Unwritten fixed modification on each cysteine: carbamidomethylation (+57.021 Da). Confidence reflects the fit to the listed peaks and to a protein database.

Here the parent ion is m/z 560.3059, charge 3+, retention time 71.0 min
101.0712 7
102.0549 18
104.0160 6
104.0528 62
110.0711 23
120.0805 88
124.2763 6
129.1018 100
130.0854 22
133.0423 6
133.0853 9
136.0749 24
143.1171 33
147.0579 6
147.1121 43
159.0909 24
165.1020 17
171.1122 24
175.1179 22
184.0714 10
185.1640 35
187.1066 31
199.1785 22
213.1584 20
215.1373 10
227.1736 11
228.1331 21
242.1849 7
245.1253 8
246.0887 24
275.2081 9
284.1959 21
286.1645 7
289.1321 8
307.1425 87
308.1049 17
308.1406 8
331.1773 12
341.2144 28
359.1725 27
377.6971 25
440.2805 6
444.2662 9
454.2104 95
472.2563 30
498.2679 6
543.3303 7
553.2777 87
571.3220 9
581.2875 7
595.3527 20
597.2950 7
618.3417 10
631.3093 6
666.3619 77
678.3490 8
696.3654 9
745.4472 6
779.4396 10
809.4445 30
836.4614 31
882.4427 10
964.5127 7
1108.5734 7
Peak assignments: 104.0528 (M immonium), 120.0805 (F immonium), 129.1018 (y1-H2O), 130.0854 (y1-NH3), 133.0423 (C(cam) immonium), 143.1171 (int(GL-CO)), 147.1121 (y1), 171.1122 (int(GL)), 185.1640 (int(LV-CO)), 199.1785 (int(LL-CO)), 213.1584 (int(LV)), 227.1736 (int(LL)), 228.1331 (int(GGL)), 246.0887 (b3), 284.1959 (int(GLL)), 289.1321 (y2-H2O), 307.1425 (y2), 308.1049 (int(FC)), 331.1773 (a4), 341.2144 (int(GGLL)), 359.1725 (b4), 454.2104 (y3), 472.2563 (b5), 543.3303 (a6), 553.2777 (y4), 571.3220 (b6), 666.3619 (y5), 779.4396 (y6), 836.4614 (y7), 882.4427 (b11-H2O), 964.5127 (y9), 1108.5734 (y11)
Peptide call: MGGLLVGSGAGLLVFCK [99%]
Elemental formula: C75H127N19O20S2; Calculated monoisotopic mass: 1677.8946 Da; Intensity explained: 73%; Bonds covered: 12 of 16; Source protein: Cilia- and flagella-associated protein 52 (CFAP52, Q8N1V2); Location: 261-277; Order not shown by the fragments: M1-G3, G7-S8, G9-A10

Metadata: The biological source of the sample is Homo sapiens. Digestion: trypsin. Fragmentation: HCD.